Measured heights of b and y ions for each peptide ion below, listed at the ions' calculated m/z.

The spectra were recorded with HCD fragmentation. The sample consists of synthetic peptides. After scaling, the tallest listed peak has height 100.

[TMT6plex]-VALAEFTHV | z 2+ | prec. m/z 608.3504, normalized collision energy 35
255.145	89	y2
329.239	21	b1
356.193	15	y3
400.276	25	b2
503.261	4	y4
513.360	36	b3
549.811	12	b8^2
584.397	45	b4
632.304	2	y5
703.341	2	y6
713.440	100	b5
860.508	53	b6
887.462	2	y8
961.556	48	b7

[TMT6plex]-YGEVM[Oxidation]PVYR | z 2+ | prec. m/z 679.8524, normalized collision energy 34
175.119	100	y1
393.234	67	b1
534.303	33	y4
579.298	100	b3
678.366	100	b4
825.401	83	b5
966.471	17	y8
1021.523	17	b7

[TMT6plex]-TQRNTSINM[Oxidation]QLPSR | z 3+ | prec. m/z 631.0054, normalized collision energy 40
175.119	91	y1
180.106	3	y3^2
262.151	8	y2
308.192	29	b3^2
331.218	15	b1
359.204	88	y3
365.214	14	b4^2
415.738	10	b5^2
459.254	49	b6^2
472.288	42	y4
515.796	35	b7^2
572.817	100	b8^2
600.346	57	y5
646.335	13	b9^2
710.364	14	b10^2
729.421	1	b4
747.382	3	y6
766.906	2	b11^2
780.899	1	y13^2
815.433	6	b12^2
830.468	2	b5
861.425	8	y7
917.500	10	b6
974.509	2	y8
1030.584	8	b7
1061.541	2	y9
1144.627	9	b8

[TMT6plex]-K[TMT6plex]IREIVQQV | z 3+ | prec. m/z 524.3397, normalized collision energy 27
118.086	13	y1
246.145	13	y2
374.203	3	y3
428.810	2	b3^2
493.332	5	b4^2
549.874	5	b5^2
599.408	35	b6^2
663.437	100	b7^2
727.466	47	b8^2

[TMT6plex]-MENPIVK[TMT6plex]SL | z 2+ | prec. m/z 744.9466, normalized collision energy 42
361.211	75	b1
443.302	2	y6^2
490.253	90	b2
576.392	47	y3
604.296	100	b3
635.883	9	b7^2
675.460	35	y4
679.399	2	b8^2
701.349	36	b4
788.544	4	y5
814.433	40	b5
885.597	24	y6
913.501	19	b6
999.640	5	y7
1128.683	3	y8

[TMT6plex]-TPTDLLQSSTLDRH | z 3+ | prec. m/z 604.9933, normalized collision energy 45
156.077	13	y1
312.178	9	y2
331.218	28	b1
427.205	4	y3
529.318	3	b3
540.289	4	y4
641.337	2	y5
644.345	100	b4
728.369	4	y6
757.429	17	b5
815.401	6	y7
870.513	2	b6
943.459	2	y8